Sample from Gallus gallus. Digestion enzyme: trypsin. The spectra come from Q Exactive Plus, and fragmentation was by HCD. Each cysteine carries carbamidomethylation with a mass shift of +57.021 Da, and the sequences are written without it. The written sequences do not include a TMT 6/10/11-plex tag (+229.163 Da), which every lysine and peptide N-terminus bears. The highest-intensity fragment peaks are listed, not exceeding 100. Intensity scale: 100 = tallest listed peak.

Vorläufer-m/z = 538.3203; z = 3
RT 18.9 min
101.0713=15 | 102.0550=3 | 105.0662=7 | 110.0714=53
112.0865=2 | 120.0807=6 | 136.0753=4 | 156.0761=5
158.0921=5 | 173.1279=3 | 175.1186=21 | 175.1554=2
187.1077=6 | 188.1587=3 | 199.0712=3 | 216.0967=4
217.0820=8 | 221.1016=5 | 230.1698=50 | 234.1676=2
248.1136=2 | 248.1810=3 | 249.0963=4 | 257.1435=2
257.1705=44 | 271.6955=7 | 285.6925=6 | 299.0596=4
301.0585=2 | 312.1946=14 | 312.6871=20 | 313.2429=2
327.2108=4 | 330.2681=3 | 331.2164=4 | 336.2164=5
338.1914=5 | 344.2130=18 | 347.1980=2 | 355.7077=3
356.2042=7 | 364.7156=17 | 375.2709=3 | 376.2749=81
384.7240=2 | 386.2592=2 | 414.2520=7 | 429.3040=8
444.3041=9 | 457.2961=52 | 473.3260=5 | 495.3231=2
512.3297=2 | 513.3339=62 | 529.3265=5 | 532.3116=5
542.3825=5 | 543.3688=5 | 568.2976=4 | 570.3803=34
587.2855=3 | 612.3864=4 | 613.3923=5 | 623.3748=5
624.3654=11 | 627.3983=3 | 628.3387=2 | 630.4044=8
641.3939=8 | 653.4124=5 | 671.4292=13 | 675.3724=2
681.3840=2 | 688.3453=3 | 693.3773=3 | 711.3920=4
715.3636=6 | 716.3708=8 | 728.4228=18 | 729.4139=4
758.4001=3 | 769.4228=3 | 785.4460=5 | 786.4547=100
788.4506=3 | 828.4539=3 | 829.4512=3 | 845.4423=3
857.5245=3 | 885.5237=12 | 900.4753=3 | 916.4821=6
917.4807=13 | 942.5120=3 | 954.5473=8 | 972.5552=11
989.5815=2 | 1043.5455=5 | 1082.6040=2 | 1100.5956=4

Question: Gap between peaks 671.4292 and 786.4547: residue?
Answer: The gap amounts to 115.0255; the matching residue is aspartate (D) at residue mass 115.0269.

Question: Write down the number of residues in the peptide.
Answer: Peptide length = 10 residues.

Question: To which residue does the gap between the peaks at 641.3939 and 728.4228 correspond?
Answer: A difference of 87.0289 is observed; it matches serine (S), residue mass 87.0320.

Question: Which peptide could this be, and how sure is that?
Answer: NLITDVSQHK, confident, 99%

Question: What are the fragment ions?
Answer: {"101.0713": "imm Q", "110.0714": "imm H", "187.1077": "int VS", "199.0712": "int TD-H2O", "216.0967": "int SQ", "217.0820": "int TD", "230.1698": "tag ion", "257.1705": "y2(2+)", "312.6871": "y3-NH3(2+)", "344.2130": "b1", "355.7077": "y4-H2O(2+)", "356.2042": "y4-NH3(2+)", "364.7156": "y4(2+)", "376.2749": "y1", "414.2520": "y5(2+)", "429.3040": "a2", "457.2961": "b2", "495.3231": "y2-H2O", "513.3339": "y2", "532.3116": "parent-H2O(3+)", "542.3825": "a3", "570.3803": "b3", "624.3654": "y3-NH3", "641.3939": "y3", "653.4124": "b4-H2O", "671.4292": "b4", "711.3920": "y4-NH3", "728.4228": "y4", "769.4228": "b5-NH3", "786.4547": "b5", "857.5245": "a6", "885.5237": "b6", "942.5120": "y6", "954.5473": "b7-H2O", "972.5552": "b7", "1082.6040": "b8-H2O"}

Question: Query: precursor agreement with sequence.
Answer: The theoretical m/z is 538.3189, which gives an error of +2.5 ppm.

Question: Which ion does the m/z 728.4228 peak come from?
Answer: Assignment for m/z 728.4228: y4, i.e. the last 4 residues (SQHK), charge 1+.